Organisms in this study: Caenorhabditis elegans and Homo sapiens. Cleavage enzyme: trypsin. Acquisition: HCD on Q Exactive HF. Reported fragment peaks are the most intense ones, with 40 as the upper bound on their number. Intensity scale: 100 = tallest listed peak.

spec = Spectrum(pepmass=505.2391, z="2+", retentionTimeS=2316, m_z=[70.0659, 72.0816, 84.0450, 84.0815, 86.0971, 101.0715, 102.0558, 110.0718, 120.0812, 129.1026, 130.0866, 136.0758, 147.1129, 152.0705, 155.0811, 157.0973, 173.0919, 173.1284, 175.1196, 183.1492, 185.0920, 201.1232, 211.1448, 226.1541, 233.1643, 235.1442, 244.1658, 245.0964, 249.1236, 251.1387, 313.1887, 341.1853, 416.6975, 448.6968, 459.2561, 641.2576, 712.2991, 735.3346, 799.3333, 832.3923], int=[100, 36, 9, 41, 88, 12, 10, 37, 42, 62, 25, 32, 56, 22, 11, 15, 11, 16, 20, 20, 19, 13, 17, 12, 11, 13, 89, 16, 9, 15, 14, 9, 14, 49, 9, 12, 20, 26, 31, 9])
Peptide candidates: {"LPSASEM[Oxidation]MK": "50%", "LPSASEMM[Oxidation]K": "45%"}
Localization is not certain.
From protein: YtxH domain-containing protein (B0205.12, Q4W4Z5)
Matched peaks (first sequence):
70.0659  imm(P)
84.0450  imm(E-18)
84.0815  imm(K-17)
86.0971  imm(L/I)
102.0558  imm(E)
129.1026  y_1-18
130.0866  y_1-17
147.1129  y_1
183.1492  a_2
211.1448  b_2
416.6975  y_8-64(2+)
448.6968  y_8(2+)
641.2576  y_5
712.2991  y_6
735.3346  y_7-64
799.3333  y_7
832.3923  y_8-64